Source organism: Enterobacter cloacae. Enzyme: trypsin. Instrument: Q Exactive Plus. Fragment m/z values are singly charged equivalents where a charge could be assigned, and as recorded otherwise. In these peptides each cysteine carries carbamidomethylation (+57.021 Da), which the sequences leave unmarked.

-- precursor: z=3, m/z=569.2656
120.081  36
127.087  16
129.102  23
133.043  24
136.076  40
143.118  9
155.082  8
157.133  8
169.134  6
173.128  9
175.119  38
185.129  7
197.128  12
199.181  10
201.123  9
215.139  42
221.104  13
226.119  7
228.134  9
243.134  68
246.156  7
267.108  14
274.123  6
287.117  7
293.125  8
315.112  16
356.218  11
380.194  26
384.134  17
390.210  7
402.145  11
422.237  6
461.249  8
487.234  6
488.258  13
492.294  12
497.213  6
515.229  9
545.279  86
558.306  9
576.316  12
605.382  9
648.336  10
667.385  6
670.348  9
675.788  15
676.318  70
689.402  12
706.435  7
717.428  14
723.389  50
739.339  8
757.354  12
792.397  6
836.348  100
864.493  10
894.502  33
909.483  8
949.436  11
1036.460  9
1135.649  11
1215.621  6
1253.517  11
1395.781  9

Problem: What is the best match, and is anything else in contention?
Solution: IEIPGCSLCMGNQAR 99%

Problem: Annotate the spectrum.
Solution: 836.348 [y7], 545.279 [y5], 676.318 [y6], 243.134 [b2], 215.139 [a2], 175.119 [y1], 133.043 [imm C(cam)], 127.087 [PG-CO internal], 315.112 [PGC internal], 675.788 [y12^2], 488.258 [y4], 757.354 [b7], 1253.517 [y11], 949.436 [y8], 402.145 [PGCS internal], 356.218 [b3], 1036.460 [y9], 515.229 [PGCSL internal], 201.123 [SL internal], 173.128 [SL-CO internal], 155.082 [PG internal], 739.339 [b7-H2O], 246.156 [y2], 274.123 [LC internal]

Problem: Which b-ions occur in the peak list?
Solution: b2, b3 and b7.

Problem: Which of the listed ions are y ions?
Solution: y1, y2, y4, y5, y6, y7, y8, y9, y11 and y12.

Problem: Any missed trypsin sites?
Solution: None.

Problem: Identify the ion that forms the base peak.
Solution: The peak at m/z 836.348 belongs to y7, i.e. the last 7 residues (CMGNQAR), charge 1+.